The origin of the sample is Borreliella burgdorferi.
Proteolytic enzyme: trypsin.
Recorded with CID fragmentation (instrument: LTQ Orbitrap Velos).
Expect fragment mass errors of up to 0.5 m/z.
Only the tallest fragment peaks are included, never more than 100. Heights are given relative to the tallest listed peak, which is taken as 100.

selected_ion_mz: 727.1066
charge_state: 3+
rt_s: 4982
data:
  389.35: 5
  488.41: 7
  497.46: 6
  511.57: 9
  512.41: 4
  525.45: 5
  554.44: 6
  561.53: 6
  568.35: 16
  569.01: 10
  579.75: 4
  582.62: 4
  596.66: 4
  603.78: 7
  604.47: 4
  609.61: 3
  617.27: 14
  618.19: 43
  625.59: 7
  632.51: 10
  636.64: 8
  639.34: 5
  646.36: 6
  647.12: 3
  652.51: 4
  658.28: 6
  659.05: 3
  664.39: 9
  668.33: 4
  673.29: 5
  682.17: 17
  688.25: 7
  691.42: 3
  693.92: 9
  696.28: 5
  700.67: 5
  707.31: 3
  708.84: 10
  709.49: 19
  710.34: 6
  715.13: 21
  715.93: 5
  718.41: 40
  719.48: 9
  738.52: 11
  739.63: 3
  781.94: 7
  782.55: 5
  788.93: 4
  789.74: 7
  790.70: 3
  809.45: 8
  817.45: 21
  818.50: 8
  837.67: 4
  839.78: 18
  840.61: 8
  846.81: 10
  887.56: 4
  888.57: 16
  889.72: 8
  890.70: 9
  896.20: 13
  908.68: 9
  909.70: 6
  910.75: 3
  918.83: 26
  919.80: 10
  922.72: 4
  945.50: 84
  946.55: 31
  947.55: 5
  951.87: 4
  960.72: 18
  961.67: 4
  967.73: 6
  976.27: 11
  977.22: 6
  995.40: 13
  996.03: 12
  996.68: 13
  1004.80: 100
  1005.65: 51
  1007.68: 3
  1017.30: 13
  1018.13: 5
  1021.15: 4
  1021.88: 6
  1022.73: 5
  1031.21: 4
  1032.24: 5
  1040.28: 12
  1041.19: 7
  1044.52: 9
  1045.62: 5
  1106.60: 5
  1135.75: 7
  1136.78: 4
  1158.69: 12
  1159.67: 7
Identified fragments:
389.35  y3+
488.41  y4+
617.27  y5+
718.41  y6+
817.45  y7+
888.57  y8+
945.50  y9+
1044.52  y10+
1158.69  y11+
636.64  y12++
525.45  b5+
639.34  b7+
738.52  b8+
809.45  b9+
908.68  b10+
511.57  b11++
1135.75  b12+
568.35  b12++
618.19  b13++
682.17  b15++
846.81  b18++
896.20  b19++
960.72  b20++
1017.30  b21++
719.48  y6+ 13C
739.63  b8+ 13C
818.50  y7+ 13C
889.72  y8+ 13C
909.70  b10+ 13C
946.55  y9+ 13C
1045.62  y10+ 13C
1136.78  b12+ 13C
1159.67  y11+ 13C
Putative IDs: {"LAKLVGGVAVINVGAVTEVELK": "99%"}
Formula: C99H175N25O29
Intensity explained: 44%
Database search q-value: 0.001
From protein: Chaperonin GroEL (groEL, P0C923)
Residues: 367-388
Measured neutral mass: 2178.298 Da
Stretches of unproven order: L1-V5